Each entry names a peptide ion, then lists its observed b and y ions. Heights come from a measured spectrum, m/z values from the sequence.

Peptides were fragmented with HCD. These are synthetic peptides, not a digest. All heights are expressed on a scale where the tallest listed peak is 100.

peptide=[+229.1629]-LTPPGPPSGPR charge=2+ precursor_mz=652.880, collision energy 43
175.119 / 35 "y_1"
272.172 / 9 "y_2"
305.669 / 9 "y_6(2+)"
329.193 / 11 "y_3"
343.254 / 100 "b_1"
382.706 / 5 "y_8(2+)"
431.233 / 6 "y_9(2+)"
444.302 / 55 "b_2"
513.278 / 10 "y_5"
541.355 / 2 "b_3"
610.331 / 16 "y_6"
667.352 / 16 "y_7"
695.429 / 35 "b_5"
764.405 / 31 "y_8"
861.458 / 63 "y_9"
962.505 / 18 "y_10"
1130.641 / 4 "b_10"

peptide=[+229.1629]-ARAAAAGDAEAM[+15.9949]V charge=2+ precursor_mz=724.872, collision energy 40
118.086 / 1 "y_1"
265.122 / 12 "y_2"
301.207 / 2 "b_1"
336.159 / 3 "y_3"
371.232 / 4 "b_6(2+)"
399.743 / 2 "b_7(2+)"
457.256 / 100 "b_8(2+)"
492.775 / 25 "b_9(2+)"
528.346 / 1 "b_3"
557.296 / 94 "b_10(2+)"
592.815 / 40 "b_11(2+)"
666.332 / 3 "b_12(2+)"
670.420 / 3 "b_5"
741.457 / 3 "b_6"
798.478 / 3 "b_7"
913.505 / 37 "b_8"
984.542 / 8 "b_9"
1113.585 / 22 "b_10"
1184.622 / 6 "b_11"

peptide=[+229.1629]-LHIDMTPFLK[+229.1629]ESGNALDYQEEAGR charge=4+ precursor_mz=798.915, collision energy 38
175.119 / 9 "y_1"
232.140 / 4 "y_2"
240.660 / 5 "b_2(2+)"
297.202 / 3 "b_3(2+)"
303.178 / 10 "y_3"
343.254 / 15 "b_1"
354.716 / 100 "b_4(2+)"
420.236 / 18 "b_5(2+)"
432.220 / 11 "y_4"
470.760 / 11 "b_6(2+)"
480.313 / 38 "b_2"
519.286 / 6 "b_7(2+)"
561.263 / 17 "y_5"
593.397 / 7 "b_3"
689.321 / 9 "y_6"
708.424 / 25 "b_4"
839.465 / 14 "b_5"
852.385 / 26 "y_7"
936.029 / 4 "b_12(2+)"
940.512 / 13 "b_6"
948.468 / 7 "y_15(2+)"
967.412 / 29 "y_8"
1005.010 / 10 "y_16(2+)"
1021.561 / 9 "b_14(2+)"
1080.496 / 8 "y_9"
1113.621 / 3 "b_16(2+)"
1127.071 / 37 "y_18(2+)"
1171.135 / 6 "b_17(2+)"

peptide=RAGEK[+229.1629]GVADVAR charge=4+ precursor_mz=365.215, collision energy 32
175.119 / 33 "y_1"
228.146 / 2 "b_2"
246.156 / 17 "y_2"
285.167 / 9 "b_3"
345.224 / 33 "y_3"
386.237 / 21 "b_5(2+)"
414.210 / 6 "b_4"
414.748 / 100 "b_6(2+)"
460.251 / 31 "y_4"
464.282 / 20 "b_7(2+)"
499.801 / 2 "b_8(2+)"
531.289 / 38 "y_5"
557.314 / 10 "b_9(2+)"

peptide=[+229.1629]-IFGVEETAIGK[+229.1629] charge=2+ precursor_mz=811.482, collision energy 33
343.254 / 100 "b_1"
376.276 / 39 "y_1"
433.297 / 80 "y_2"
490.323 / 40 "b_2"
546.381 / 35 "y_3"
547.344 / 30 "b_3"
617.418 / 22 "y_4"
646.413 / 30 "b_4"
718.466 / 28 "y_5"
775.455 / 26 "b_5"
847.509 / 24 "y_6"
904.498 / 21 "b_6"
976.551 / 28 "y_7"
1005.545 / 15 "b_7"
1075.620 / 8 "y_8"
1076.583 / 23 "b_8"
1132.641 / 30 "y_9"
1189.667 / 22 "b_9"
1246.688 / 7 "b_10"
1279.710 / 43 "y_10"

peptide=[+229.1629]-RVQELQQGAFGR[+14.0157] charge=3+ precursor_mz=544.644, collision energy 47
189.135 / 97 "y_1"
193.639 / 40 "b_1(2+)"
243.174 / 6 "b_2(2+)"
246.156 / 39 "y_2"
307.203 / 29 "b_3(2+)"
371.724 / 95 "b_4(2+)"
386.271 / 23 "b_1"
393.224 / 43 "y_3"
428.266 / 36 "b_5(2+)"
464.262 / 25 "y_4"
485.340 / 56 "b_2"
492.295 / 43 "b_6(2+)"
521.283 / 100 "y_5"
556.325 / 26 "b_7(2+)"
584.835 / 33 "b_8(2+)"
613.398 / 13 "b_3"
620.354 / 5 "b_9(2+)"
649.342 / 39 "y_6"
742.441 / 37 "b_4"
777.400 / 21 "y_7"
855.525 / 16 "b_5"
890.484 / 9 "y_8"
983.584 / 10 "b_6"
1019.527 / 3 "y_9"

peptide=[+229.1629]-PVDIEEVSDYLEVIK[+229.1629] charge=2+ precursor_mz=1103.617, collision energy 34
327.223 / 1 "b_1"
376.276 / 77 "y_1"
426.291 / 22 "b_2"
489.360 / 40 "y_2"
541.318 / 100 "b_3"
588.428 / 31 "y_3"
654.402 / 20 "b_4"
717.471 / 19 "y_4"
783.445 / 28 "b_5"
830.555 / 12 "y_5"
912.488 / 44 "b_6"
993.618 / 37 "y_6"
1011.556 / 34 "b_7"
1098.588 / 11 "b_8"
1108.645 / 9 "y_7"
1195.677 / 32 "y_8"
1213.615 / 53 "b_9"
1294.746 / 17 "y_9"
1376.678 / 20 "b_10"
1423.788 / 14 "y_10"
1489.762 / 16 "b_11"
1552.831 / 18 "y_11"
1618.805 / 28 "b_12"
1665.915 / 32 "y_12"
1717.873 / 18 "b_13"
1780.942 / 11 "y_13"
1830.957 / 14 "b_14"
1880.010 / 3 "y_14"

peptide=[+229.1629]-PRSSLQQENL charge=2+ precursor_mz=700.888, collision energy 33
132.102 / 4 "y_1"
246.145 / 17 "y_2"
375.187 / 3 "y_3"
385.740 / 2 "b_5(2+)"
449.769 / 19 "b_6(2+)"
503.246 / 4 "y_4"
513.798 / 31 "b_7(2+)"
578.320 / 94 "b_8(2+)"
631.305 / 2 "y_5"
635.341 / 100 "b_9(2+)"
657.388 / 3 "b_4"
770.472 / 8 "b_5"
898.531 / 21 "b_6"
1026.589 / 9 "b_7"
1155.632 / 15 "b_8"
1269.675 / 2 "b_9"

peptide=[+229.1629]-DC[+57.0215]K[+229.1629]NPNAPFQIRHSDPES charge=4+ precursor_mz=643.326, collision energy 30
106.050 / 8 "y_1"
235.092 / 3 "y_2"
332.145 / 20 "y_3"
345.197 / 7 "b_1"
431.746 / 8 "b_3(2+)"
488.768 / 39 "b_4(2+)"
537.294 / 2 "b_5(2+)"
594.316 / 35 "b_6(2+)"
629.834 / 41 "b_7(2+)"
634.014 / 9 "b_12(3+)"
656.818 / 1 "y_11(2+)"
679.700 / 5 "b_13(3+)"
708.711 / 5 "b_14(3+)"
747.053 / 100 "b_15(3+)"
751.895 / 4 "b_9(2+)"
779.404 / 3 "b_16(3+)"
815.924 / 2 "b_10(2+)"
822.418 / 4 "b_17(3+)"
827.364 / 2 "y_7"
872.466 / 1 "b_11(2+)"
940.448 / 2 "y_8"
976.529 / 2 "b_4"

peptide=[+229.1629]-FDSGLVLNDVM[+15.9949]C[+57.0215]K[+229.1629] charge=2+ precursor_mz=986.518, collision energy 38
376.276 / 52 "y_1"
377.239 / 34 "b_1"
492.266 / 100 "b_2"
536.306 / 38 "y_2"
579.298 / 19 "b_3"
636.319 / 37 "b_4"
683.342 / 5 "y_3"
749.403 / 57 "b_5"
782.410 / 5 "y_4"
848.472 / 44 "b_6"
897.437 / 2 "y_5"
961.556 / 16 "b_7"
1011.480 / 2 "y_6"
1075.599 / 7 "b_8"
1124.564 / 2 "y_7"
1190.625 / 25 "b_9"
1289.694 / 5 "b_10"

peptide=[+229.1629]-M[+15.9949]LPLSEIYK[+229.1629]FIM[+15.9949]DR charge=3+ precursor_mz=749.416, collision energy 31
175.119 / 100 "y_1"
290.146 / 6 "y_2"
377.206 / 25 "b_1"
437.181 / 3 "y_3"
490.290 / 28 "b_2"
527.799 / 4 "y_6(2+)"
550.265 / 5 "y_4"
609.331 / 7 "y_7(2+)"
665.873 / 25 "y_8(2+)"
697.334 / 7 "y_5"
730.394 / 9 "y_9(2+)"
773.910 / 5 "y_10(2+)"
775.457 / 29 "b_9(2+)"
787.459 / 5 "b_5"
848.991 / 17 "b_10(2+)"
878.979 / 53 "y_12(2+)"
905.533 / 15 "b_11(2+)"
916.501 / 24 "b_6"
935.521 / 25 "y_13(2+)"
979.051 / 3 "b_12(2+)"
1029.585 / 8 "b_7"
1036.564 / 46 "b_13(2+)"
1054.592 / 3 "y_6"
1217.655 / 5 "y_7"

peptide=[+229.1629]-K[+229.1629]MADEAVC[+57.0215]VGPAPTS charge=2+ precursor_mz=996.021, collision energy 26
207.098 / 4 "y_2"
304.150 / 100 "y_3"
375.187 / 4 "y_4"
472.240 / 20 "y_5"
529.262 / 41 "y_6"
587.428 / 4 "b_1"
602.344 / 12 "b_7(2+)"
628.330 / 9 "y_7"
682.359 / 37 "b_8(2+)"
731.894 / 32 "b_9(2+)"
760.404 / 48 "b_10(2+)"
788.361 / 7 "y_8"
789.506 / 2 "b_3"
808.931 / 5 "b_11(2+)"
844.449 / 54 "b_12(2+)"
892.976 / 1 "b_13(2+)"
904.533 / 14 "b_4"
943.499 / 8 "b_14(2+)"
1033.575 / 6 "b_5"
1104.612 / 11 "b_6"
1203.681 / 20 "b_7"
1363.711 / 14 "b_8"
1462.780 / 18 "b_9"
1519.801 / 11 "b_10"
1687.891 / 6 "b_12"